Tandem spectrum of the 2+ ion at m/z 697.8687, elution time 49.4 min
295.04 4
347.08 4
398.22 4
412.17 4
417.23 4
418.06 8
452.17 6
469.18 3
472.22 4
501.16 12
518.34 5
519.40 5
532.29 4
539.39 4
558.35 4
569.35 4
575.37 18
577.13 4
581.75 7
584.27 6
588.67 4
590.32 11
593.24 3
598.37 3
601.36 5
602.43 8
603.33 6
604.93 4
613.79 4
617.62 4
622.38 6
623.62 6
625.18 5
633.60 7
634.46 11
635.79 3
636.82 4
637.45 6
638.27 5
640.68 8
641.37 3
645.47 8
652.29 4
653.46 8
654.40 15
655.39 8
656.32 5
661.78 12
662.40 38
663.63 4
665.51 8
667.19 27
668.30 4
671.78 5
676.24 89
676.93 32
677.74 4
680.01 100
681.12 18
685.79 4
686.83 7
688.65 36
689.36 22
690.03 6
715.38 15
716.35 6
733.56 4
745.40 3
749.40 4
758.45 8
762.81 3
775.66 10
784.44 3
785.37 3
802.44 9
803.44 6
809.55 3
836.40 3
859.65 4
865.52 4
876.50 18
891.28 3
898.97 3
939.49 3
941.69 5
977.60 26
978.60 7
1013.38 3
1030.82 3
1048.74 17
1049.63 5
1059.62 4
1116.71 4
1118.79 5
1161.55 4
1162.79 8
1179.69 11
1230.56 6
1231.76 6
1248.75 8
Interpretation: NTMATTLSGTVK[Carbamyl]K - fairly high
Elemental formula: C57H103N17O21S | Theoretical neutral mass: 1393.7235 Da | Mass error: -0.5 ppm | Bond coverage: 10 of 12 | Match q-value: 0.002 | Observed mass: 1393.723 Da | Order not fixed by the main ion series: N1-T2, V11-K12
Annotation:
mz,ion
347.08,b3
417.23,y3
501.16,b5-H2O
518.34,y4
558.35,y5-NH3
575.37,y5
590.32,y11^2
662.40,y6
688.65,prec-H2O^2
715.38,b7-H2O
758.45,y7-NH3
775.66,y7
802.44,b8-H2O
876.50,y8
977.60,y9
1048.74,y10
1049.63,y10 iso1
1059.62,b11-H2O
1179.69,y11
1230.56,b12-H2O
1231.76,b12-H2O iso1
1248.75,b12

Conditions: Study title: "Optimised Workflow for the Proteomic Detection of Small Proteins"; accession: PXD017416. Organism: Bacillus subtilis subsp. subtilis str. 168. Recorded for this sample: strain: 168 trp+; material: cells; extract: Lys-C digest; method: LTQ Orbitrap Elite, CID. Fragmented by CID. Fragments were measured at unit resolution, so match them within 0.5 m/z.